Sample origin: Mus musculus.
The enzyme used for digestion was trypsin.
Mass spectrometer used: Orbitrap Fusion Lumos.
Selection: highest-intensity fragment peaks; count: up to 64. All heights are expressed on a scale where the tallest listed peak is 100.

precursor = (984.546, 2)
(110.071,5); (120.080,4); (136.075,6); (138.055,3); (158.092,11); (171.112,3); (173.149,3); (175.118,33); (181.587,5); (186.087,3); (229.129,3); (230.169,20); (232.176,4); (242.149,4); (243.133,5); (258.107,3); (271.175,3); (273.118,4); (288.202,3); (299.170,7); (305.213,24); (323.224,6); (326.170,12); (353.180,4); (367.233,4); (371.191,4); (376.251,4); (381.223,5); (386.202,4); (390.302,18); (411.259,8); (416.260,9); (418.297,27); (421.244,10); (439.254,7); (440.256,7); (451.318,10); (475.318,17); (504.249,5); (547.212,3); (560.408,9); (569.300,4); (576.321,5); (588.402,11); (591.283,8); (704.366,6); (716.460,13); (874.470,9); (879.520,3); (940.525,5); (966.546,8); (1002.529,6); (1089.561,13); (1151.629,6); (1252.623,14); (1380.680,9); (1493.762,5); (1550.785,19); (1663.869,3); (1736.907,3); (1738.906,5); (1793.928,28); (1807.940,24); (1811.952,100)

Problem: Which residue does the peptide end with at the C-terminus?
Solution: Arginine, symbol R.

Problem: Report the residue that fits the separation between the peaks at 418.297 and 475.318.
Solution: The two peaks differ by 57.021; this matches glycine (G), residue mass 57.021.

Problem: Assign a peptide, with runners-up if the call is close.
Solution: [TMTpro]-LGLQYSQGLISGSNAR (0.99)

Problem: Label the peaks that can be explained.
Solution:
175.118 y1
418.297 b1
305.213 intact tag
1550.785 y15
390.302 a1
475.318 b2
1252.623 y12
1089.561 y11
716.460 b4
588.402 b3
158.092 y1-NH3
1380.680 y13
874.470 y9
560.408 a3
966.546 b6
591.283 y6
299.170 internal GLQ
704.366 y7
1002.529 y10
1151.629 b8
136.075 immonium Y
504.249 y5
1493.762 y14
273.118 internal SQG
386.202 internal SQGL
242.149 internal LQ
229.129 y2-NH3
186.087 internal QG
879.520 b5
171.112 internal GL

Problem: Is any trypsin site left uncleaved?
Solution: Zero missed sites.

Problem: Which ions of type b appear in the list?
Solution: b1, b2, b3, b4, b5, b6 and b8.